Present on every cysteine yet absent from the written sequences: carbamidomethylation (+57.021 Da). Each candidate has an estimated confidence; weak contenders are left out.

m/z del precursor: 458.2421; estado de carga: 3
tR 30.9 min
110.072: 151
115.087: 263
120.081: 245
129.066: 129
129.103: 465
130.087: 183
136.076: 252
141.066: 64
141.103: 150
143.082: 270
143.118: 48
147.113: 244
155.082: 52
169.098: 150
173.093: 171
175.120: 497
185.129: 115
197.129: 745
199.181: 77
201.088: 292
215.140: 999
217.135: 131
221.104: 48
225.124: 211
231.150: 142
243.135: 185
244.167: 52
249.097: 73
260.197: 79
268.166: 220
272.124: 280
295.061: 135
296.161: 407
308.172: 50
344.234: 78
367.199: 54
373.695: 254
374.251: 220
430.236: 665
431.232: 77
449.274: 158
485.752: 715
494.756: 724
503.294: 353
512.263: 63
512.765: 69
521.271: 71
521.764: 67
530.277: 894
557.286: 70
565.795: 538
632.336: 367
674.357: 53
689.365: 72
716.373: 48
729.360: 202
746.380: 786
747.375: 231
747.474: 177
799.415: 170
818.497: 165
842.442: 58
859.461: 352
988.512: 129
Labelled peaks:
175.120	y1 +R
374.251	y3 +AK
503.294	y4 +E
632.336	y5 +E
746.380	y6 +N
373.695	y6++
859.461	y7 +L
430.236	y7++
988.512	y8 +Q(+0.98)
494.756	y8++
530.277	y9++ +A
565.795	y10++ +A
243.135	b2 +EL
729.360	y6-NH3
842.442	y7-NH3
485.752	y8-H2O++
521.271	y9-H2O++
521.764	y9-NH3++
557.286	y10-NH3++
225.124	b2-H2O
296.161	b3-H2O
367.199	b4-H2O
215.140	a2
115.087	AA-CO internal
143.082	AA internal
173.093	AQ(+0.98)-CO internal
185.129	LA internal
201.088	AQ(+0.98) internal
272.124	AAQ(+0.98) internal
Rank 1: ELAAQ(+0.98)LNEEAKR
Confidence: very strong
Could also be: n/a
Mods: deamidation on Q5 | Molecular formula: C57H97N17O22 | Calculated mass: 1371.6994 Da | Mass error: +3.7 ppm | Protein match: FACT complex subunit SPT16 (SUPT16H, Q9Y5B9) | Residues: 480-491 | Neutral mass: 1371.704 Da

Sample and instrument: Sample species: Homo sapiens. The protein sample was treated with trypsin for digestion. Fragmented by HCD.